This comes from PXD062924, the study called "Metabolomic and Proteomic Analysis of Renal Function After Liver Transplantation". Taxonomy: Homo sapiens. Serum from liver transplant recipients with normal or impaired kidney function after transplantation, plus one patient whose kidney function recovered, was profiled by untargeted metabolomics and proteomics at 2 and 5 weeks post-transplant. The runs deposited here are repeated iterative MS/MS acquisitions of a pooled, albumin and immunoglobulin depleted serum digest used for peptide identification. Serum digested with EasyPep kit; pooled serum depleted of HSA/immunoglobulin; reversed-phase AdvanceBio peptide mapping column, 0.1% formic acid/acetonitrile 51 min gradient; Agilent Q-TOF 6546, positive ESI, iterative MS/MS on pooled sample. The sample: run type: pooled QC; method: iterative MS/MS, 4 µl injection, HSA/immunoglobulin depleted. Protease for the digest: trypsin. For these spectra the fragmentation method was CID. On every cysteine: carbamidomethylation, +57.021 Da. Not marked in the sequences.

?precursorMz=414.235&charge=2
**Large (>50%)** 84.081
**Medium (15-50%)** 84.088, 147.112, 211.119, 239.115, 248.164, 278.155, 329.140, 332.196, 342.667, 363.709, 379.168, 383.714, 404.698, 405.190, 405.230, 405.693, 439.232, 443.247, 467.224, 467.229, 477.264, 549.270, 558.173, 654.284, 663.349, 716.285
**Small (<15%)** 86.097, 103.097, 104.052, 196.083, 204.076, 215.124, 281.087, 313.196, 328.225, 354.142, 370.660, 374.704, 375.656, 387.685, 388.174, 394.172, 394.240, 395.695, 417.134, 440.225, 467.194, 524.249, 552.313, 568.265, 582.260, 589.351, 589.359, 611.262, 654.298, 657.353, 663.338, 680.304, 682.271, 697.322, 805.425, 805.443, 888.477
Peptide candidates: {"THDIITK": "high"}
Modified residues: none; Matched intensity: 33%; Backbone bonds with an ion: 6 of 6; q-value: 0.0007; Organism: Homo sapiens; Observed mass: 826.455 Da; Stretches of unproven order: none
Fragment ions: 84.08: imm K-NH3; 86.10: imm L/I; 147.11: y1; 211.12: a2; 239.12: b2; 248.16: y2; 328.23: internal-IIT; 354.14: b3; 363.71: y6^2+; 405.23: precursor-H2O^2+; 439.23: a4; 467.22: b4; 589.36: y5; 663.35: b6-H2O